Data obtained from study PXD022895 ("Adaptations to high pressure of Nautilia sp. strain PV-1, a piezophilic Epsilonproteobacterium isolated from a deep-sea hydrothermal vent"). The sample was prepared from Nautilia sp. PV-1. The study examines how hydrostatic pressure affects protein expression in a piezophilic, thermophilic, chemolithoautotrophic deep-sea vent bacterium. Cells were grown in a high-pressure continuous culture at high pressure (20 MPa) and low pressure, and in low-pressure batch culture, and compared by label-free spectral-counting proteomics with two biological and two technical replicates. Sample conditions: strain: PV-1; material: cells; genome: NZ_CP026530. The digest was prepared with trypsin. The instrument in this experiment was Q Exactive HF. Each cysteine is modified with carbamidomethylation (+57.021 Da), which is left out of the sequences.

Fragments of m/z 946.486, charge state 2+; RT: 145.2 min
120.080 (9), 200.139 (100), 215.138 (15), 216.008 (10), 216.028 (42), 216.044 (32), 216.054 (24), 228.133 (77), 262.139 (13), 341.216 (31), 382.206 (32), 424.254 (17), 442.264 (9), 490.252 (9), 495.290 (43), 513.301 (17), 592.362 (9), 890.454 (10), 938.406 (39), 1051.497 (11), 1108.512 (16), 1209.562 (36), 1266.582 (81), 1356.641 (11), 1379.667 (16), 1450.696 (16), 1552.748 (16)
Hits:
1) NIITALGTGIGEDFDIDK 0.99
Modified residues: none | Chemical formula: C83H134N20O30 | Theoretical neutral mass: 1890.9575 Da | Matched intensity: 75% | Measured neutral mass: 1890.957 Da | Residues whose order the peaks leave open: N1-I2, G11-F14, D15-I16, D17-K18
Annotated peaks:
120.080 9 immonium F
200.139 100 a2
215.138 15 int IT
216.008 10 unknown
216.028 42 unknown
216.044 32 unknown
216.054 24 unknown
228.133 77 b2
262.139 13 y2
341.216 31 b3
382.206 32 unknown
424.254 17 b4-H2O
442.264 9 b4
490.252 9 y4
495.290 43 b5-H2O
513.301 17 b5
592.362 9 unknown
890.454 10 unknown
938.406 39 y8
1051.497 11 y9
1108.512 16 y10
1209.562 36 y11
1266.582 81 y12
1356.641 11 unknown
1379.667 16 y13
1450.696 16 y14
1552.748 16 unknown